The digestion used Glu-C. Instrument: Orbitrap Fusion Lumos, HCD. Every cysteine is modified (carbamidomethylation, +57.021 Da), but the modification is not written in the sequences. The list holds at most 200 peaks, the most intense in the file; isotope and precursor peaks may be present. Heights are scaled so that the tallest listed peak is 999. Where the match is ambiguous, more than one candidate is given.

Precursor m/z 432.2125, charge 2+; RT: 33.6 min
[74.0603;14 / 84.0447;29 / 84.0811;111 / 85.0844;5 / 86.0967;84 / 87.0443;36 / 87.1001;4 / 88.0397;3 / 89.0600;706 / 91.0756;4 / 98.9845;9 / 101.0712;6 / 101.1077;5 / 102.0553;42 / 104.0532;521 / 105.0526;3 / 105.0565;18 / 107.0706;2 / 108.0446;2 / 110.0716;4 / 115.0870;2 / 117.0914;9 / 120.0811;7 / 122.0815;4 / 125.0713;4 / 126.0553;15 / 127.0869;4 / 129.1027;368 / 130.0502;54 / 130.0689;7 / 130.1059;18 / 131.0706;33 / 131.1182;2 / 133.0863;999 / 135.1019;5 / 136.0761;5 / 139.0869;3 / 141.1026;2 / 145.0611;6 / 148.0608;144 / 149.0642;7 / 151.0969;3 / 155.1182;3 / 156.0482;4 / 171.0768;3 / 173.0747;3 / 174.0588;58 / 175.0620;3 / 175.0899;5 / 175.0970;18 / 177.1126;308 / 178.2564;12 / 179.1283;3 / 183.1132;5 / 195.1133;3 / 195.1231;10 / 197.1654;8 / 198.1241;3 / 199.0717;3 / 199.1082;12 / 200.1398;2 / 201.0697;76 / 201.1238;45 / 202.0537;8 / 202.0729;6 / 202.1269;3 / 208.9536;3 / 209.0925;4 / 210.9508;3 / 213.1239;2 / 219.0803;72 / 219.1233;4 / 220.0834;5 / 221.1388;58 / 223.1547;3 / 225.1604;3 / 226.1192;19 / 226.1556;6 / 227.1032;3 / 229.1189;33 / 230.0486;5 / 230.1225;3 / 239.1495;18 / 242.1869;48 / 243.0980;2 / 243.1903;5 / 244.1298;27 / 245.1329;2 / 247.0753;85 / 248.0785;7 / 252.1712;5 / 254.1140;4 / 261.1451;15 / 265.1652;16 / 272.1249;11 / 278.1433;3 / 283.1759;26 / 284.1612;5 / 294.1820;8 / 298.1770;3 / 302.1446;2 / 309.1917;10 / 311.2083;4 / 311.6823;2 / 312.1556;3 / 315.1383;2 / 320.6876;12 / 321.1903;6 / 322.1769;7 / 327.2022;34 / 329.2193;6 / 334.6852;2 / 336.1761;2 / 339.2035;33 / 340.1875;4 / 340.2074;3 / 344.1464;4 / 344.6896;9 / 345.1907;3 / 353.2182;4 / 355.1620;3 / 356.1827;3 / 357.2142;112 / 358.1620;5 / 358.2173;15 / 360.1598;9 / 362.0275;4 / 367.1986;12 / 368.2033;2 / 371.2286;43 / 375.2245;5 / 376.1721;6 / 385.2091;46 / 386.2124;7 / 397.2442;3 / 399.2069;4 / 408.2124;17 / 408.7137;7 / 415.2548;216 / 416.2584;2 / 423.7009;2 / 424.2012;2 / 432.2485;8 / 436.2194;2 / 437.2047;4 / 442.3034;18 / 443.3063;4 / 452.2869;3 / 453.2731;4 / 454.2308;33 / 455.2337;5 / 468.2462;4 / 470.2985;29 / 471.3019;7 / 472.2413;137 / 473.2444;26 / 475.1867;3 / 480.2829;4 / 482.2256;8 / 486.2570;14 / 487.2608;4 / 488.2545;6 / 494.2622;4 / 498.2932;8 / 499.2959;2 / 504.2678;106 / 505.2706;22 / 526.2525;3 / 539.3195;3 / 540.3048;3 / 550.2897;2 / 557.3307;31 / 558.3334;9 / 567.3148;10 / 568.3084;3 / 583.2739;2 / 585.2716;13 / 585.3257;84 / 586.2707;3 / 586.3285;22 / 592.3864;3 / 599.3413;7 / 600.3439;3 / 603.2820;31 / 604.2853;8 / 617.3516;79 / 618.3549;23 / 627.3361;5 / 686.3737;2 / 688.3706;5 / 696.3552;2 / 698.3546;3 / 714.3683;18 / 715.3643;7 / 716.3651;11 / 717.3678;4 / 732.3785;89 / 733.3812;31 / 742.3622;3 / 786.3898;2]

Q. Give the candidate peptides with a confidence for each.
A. MDLKDLE (99%)

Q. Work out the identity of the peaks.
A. {"84.0447": "imm E-H2O", "84.0811": "imm K-NH3", "85.0844": "imm K-NH3 iso1", "86.0967": "imm L/I", "87.1001": "imm L/I iso1", "88.0397": "imm D", "101.1077": "imm K", "102.0553": "imm E", "104.0532": "imm M", "105.0565": "imm M iso1", "130.0502": "y1-H2O", "148.0608": "y1", "149.0642": "y1 iso1", "219.0803": "a2", "220.0834": "a2 iso1", "247.0753": "b2", "248.0785": "b2 iso1", "261.1451": "y2", "302.1446": "b5++", "357.2142": "DLK internal", "358.1620": "y3-H2O", "358.2173": "DLK internal iso1", "360.1598": "b3", "376.1721": "y3", "423.7009": "precursor-NH3++", "424.2012": "precursor-NH3++ iso1", "470.2985": "LKDL internal", "471.3019": "LKDL internal iso1", "472.2413": "DLKD internal", "473.2444": "DLKD internal iso1", "486.2570": "y4-H2O", "487.2608": "y4-H2O iso1", "488.2545": "b4", "504.2678": "y4", "505.2706": "y4 iso1", "585.2716": "b5-H2O", "586.2707": "b5-H2O iso1", "599.3413": "y5-H2O", "600.3439": "y5-H2O iso1", "603.2820": "b5", "604.2853": "b5 iso1", "617.3516": "y5", "618.3549": "y5 iso1", "688.3706": "a6", "698.3546": "b6-H2O", "714.3683": "y6-H2O", "716.3651": "b6", "717.3678": "b6 iso1", "732.3785": "y6", "733.3812": "y6 iso1"}

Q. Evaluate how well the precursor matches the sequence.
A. Calculated m/z 432.2126 implies an error of -0.2 ppm.